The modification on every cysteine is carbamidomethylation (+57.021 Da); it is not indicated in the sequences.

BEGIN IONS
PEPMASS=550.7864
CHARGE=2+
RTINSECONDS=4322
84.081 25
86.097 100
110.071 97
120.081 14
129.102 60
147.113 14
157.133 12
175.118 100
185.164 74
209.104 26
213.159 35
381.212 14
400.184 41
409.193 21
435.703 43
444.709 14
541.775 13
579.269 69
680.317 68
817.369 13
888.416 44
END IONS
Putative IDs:
#1 LVAHTPCFR [99%]
Monoisotopic mass: 1099.5597 Da
Precursor mass error: -1.3 ppm
Source protein: Serine--tRNA ligase (serS, Q88FT2)
Location: 256-264
Organism: Pseudomonas putida
Peaks accounted for: 175.12 y1 | 86.10 immonium L/I | 110.07 immonium H | 185.16 a2 | 579.27 y4 | 680.32 y5 | 888.42 y7 | 435.70 y7-H2O^2 | 400.18 y6-H2O^2 | 213.16 b2 | 209.10 internal-AH | 409.19 y6^2 | 444.71 y7^2 | 120.08 immonium F | 541.78 p-H2O^2 | 817.37 y6

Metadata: The sample material stems from Pseudomonas putida KT2440. Experimental condition: strain: PaW85 (KT2440 isogenic); material: whole cells; genotype: rluA deletion; medium: M9 glucose + casamino acids; time: mid-log phase. Digestion of the proteins employed trypsin. MS used: LTQ Orbitrap XL.